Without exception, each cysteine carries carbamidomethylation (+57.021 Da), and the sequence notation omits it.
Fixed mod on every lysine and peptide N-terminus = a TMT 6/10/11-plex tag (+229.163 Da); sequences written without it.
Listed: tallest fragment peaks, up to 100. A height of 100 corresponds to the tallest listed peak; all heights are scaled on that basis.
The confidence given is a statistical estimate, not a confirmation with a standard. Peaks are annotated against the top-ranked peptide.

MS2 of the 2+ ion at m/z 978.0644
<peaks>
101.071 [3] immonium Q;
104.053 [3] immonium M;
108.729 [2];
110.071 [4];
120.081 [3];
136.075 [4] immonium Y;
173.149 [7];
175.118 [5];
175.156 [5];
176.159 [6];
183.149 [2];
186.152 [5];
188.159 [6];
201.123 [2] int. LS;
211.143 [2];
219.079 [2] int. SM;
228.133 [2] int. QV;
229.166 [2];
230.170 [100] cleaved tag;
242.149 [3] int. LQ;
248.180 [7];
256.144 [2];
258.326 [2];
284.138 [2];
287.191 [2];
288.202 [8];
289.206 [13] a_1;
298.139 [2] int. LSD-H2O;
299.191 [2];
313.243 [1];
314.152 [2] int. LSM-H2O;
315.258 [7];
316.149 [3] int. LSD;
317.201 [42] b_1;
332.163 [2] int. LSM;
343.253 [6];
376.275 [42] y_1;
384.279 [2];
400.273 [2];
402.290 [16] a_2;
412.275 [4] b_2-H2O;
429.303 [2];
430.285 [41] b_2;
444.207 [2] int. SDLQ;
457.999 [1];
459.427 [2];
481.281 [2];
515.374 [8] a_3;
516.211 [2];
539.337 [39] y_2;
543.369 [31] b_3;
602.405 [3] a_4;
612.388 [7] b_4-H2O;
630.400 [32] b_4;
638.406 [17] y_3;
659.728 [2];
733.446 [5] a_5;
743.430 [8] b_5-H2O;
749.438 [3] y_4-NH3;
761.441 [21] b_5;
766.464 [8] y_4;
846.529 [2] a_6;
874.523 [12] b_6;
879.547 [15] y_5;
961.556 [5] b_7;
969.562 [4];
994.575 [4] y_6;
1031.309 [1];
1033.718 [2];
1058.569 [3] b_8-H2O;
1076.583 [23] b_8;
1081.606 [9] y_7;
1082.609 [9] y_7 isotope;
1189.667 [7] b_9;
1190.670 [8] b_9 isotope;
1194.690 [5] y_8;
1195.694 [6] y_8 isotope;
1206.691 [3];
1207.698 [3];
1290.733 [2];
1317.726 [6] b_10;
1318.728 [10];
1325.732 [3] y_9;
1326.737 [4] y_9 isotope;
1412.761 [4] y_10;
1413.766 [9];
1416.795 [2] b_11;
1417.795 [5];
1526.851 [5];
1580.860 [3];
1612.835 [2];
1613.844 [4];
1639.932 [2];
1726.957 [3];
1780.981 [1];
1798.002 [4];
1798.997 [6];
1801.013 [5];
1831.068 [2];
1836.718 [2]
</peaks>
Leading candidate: SLLSMLSDLQVYK, confident, 99%
Calculated mass: 1954.1215 Da | Error: -3.7 ppm | Explained intensity: 77% | Backbone bonds with an ion: 12 of 12 | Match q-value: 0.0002 | Species: Mus musculus | Residues whose order the peaks leave open: none

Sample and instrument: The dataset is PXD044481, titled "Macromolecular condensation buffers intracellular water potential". The sample under study is from Mus musculus. Sample details: material: primary lung fibroblasts; tmt channels: control, hypoosmotic, hyperosmotic, low temperature, high temperature (duplicates) mixed in one run. Peptides were generated by digestion with trypsin. For these measurements the instrument was Q Exactive and fragmentation was done by HCD.